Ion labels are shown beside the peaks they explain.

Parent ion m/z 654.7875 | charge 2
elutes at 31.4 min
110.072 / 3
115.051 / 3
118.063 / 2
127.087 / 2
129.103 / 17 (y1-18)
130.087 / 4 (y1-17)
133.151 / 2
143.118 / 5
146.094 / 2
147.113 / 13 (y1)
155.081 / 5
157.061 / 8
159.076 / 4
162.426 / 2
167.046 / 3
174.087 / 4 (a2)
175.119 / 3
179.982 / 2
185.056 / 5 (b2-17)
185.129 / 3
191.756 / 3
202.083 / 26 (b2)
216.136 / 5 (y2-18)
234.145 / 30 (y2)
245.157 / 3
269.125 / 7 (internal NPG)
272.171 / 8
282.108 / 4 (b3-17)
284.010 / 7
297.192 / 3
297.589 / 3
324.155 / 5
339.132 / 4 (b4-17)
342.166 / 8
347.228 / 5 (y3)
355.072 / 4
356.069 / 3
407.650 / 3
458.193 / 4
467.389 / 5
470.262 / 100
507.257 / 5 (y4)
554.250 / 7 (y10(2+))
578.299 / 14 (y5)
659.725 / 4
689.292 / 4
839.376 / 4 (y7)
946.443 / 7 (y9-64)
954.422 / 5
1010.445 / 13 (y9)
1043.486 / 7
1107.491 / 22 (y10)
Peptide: SNPGNNM[Oxidation]AC[Carbamidomethyl]ISK
Match confidence: confident
Chemical formula: C50H85N17O20S2
Monoisotopic mass: 1307.5598 Da
Share of listed intensity explained: 46%
Protein match: Mitotic checkpoint serine/threonine-protein kinase BUB1 (BUB1, O43683)
Position in protein: 176-187
Neutral mass: 1307.560 Da
Residues the ladder does not order: S1-N2, G4-N5, N6-M7

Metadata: Origin (species): Homo sapiens. Conditions of this sample: strain: HEK293T; material: cells; method: Q Exactive, data-dependent MS/MS. Digestion of the proteins employed trypsin. The method of fragmentation was HCD.